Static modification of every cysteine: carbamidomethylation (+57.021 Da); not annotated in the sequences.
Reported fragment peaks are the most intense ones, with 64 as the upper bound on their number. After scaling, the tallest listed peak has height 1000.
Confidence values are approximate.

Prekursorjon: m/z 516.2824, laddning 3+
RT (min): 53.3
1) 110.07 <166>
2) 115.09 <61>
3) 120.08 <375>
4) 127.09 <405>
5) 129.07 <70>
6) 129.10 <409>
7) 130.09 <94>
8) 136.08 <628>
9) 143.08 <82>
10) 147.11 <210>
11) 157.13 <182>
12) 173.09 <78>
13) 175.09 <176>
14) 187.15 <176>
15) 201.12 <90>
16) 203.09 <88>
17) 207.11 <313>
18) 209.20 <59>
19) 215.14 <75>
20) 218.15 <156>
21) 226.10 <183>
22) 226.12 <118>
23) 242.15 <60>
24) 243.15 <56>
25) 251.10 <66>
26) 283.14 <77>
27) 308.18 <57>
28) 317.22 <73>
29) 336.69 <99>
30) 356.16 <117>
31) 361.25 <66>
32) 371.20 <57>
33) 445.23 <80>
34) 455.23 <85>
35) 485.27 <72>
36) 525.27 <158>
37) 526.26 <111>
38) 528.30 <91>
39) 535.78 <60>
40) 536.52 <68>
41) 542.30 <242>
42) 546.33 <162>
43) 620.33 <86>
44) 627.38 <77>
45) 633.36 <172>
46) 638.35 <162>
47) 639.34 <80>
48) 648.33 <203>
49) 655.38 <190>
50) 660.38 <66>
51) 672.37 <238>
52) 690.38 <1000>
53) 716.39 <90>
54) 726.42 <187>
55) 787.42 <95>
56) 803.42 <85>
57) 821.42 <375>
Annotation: 690.38 (y8) | 129.10 (y1-H2O) | 821.42 (y9) | 542.30 (b5) | 672.37 (y8-H2O) | 147.11 (y1) | 655.38 (b6) | 726.42 (b7) | 175.09 (internal-AM-CO) | 633.36 (y7) | 546.33 (y6) | 638.35 (b6-NH3) | 525.27 (b5-NH3) | 218.15 (y2) | 226.12 (b2-NH3) | 336.69 (y8-H2O 2+) | 130.09 (y1-NH3) | 201.12 (y2-NH3) | 203.09 (internal-AM) | 173.09 (internal-TA) | 627.38 (a6) | 317.22 (y3) | 485.27 (b4) | 242.15 (internal-GIA) | 371.20 (internal-AEIG) | 308.18 (y7-H2O 2+) | 243.15 (b2)
Candidate: K[+43.0058]AEIGIAMGSGTAVAK (prob. 60%); or [+43.0058]-KAEIGIAMGSGTAVAK (prob. 30%)
The site of the modification is ambiguous.

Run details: Species in the dataset: Anolis carolinensis and Pogona vitticeps. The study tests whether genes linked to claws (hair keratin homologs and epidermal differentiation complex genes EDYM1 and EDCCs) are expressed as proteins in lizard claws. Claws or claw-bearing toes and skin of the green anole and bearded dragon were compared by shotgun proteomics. Sample details: material: back skin. The sample was digested using trypsin. Acquisition details: instrument Orbitrap Exploris 480, fragmentation HCD.